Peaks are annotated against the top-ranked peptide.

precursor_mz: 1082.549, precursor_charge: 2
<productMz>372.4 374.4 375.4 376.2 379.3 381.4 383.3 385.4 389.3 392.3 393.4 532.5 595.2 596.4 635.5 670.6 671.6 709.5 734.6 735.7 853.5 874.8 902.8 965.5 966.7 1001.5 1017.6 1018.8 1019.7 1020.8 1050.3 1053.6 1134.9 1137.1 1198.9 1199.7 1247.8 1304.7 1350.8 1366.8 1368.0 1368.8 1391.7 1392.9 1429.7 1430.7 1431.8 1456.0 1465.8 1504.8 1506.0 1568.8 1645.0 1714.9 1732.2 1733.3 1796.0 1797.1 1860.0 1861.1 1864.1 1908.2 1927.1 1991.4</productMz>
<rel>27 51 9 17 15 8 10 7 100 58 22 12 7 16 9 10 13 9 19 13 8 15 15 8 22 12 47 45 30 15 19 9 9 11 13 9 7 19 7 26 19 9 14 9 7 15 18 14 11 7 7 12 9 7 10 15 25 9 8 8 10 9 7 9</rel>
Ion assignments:
389.3: y(3) +TIR
635.5: y(5) +M[Oxidation]V
734.6: y(6) +V
1368.8: y(12)
1568.8: y(14) +IS
392.3: b(1) +[iTRAQ8plex]-S
596.4: b(3) +GM[Oxidation]
709.5: b(4) +I
853.5: b(6) +SG
966.7: b(7) +L
1430.7: b(11)
1350.8: y(12)-H2O
1860.0: b(15)-NH3
1053.6: a(8)
393.4: b(1) M+1
1861.1: b(15)-NH3 M+1
Peptide candidates:
1. [iTRAQ8plex]-SGM[Oxidation]ISGLDFSDVM[Oxidation]VTIR - very high, 99%
Modified residues: an iTRAQ 8-plex tag on the N-terminus, oxidation on M3 and oxidation on M13
Theoretical neutral mass: 2163.0858 Da
Share of listed intensity explained: 32%
Observed mass: 2163.083 Da
Order not shown by the fragments: G2-M3, D8-D11, M13-V14, T15-R17

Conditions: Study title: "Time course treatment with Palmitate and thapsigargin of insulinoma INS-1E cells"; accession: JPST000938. The sample was obtained from Rattus rattus. Experimental condition: material: INS-1E insulinoma cells; strain: INS-1E. Proteins were subjected to digestion with trypsin. Note that the data were acquired on LTQ Orbitrap Velos with CID fragmentation. MS2 resolution: low (0.5 m/z tolerance).